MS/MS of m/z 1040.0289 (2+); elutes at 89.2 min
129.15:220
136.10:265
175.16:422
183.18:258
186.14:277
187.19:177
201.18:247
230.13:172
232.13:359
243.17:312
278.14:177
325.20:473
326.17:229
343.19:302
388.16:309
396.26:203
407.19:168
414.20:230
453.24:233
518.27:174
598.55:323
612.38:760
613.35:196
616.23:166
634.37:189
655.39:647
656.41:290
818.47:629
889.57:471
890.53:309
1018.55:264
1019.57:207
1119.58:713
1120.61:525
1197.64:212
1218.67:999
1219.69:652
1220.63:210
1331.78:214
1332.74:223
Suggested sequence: EVNAGYNIVTEAYGPLGVGR
Match confidence: 99%
Competing matches: none in contention
PTMs: none
Elemental formula: C92H143N25O30
Calculated monoisotopic mass: 2078.0433 Da
Share of listed intensity explained: 74%
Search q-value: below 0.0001
Protein match: Aldo-keto reductase MSMEG_2407/MSMEI_2346 (MSMEG_2407, A0QV09)
Location: 183-202
Neutral mass: 2078.043 Da
Residues whose order the peaks leave open: E1-N3, G5-Y6, P15-L16, G17-V18
Assigned peaks: 136.10 = Imm-Y; 175.16 = y1; 201.18 = a2; 232.13 = y2; 325.20 = b3-H2O; 343.19 = b3; 388.16 = y4; 396.26 = b4-H2O; 414.20 = b4; 453.24 = b5-H2O; 598.55 = y6; 616.23 = b6-H2O; 634.37 = b6; 655.39 = y7; 656.41 = y7 isotope; 818.47 = y8; 889.57 = y9; 890.53 = y9 isotope; 1018.55 = y10; 1019.57 = y10 isotope; 1119.58 = y11; 1120.61 = y11 isotope; 1218.67 = y12; 1219.69 = y12 isotope; 1331.78 = y13; 1332.74 = y13 isotope

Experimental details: Species of origin: Mycolicibacterium smegmatis. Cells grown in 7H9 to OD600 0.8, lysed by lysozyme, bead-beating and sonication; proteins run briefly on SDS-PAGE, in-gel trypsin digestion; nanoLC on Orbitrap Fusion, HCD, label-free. Sample details: material: whole cells; medium: Middlebrook 7H9; time: mid-exponential phase (OD600 0.8); genotype: wild type. Digest: trypsin. Analysis was carried out on Orbitrap Fusion. Fragment m/z values are accurate only to about 0.5.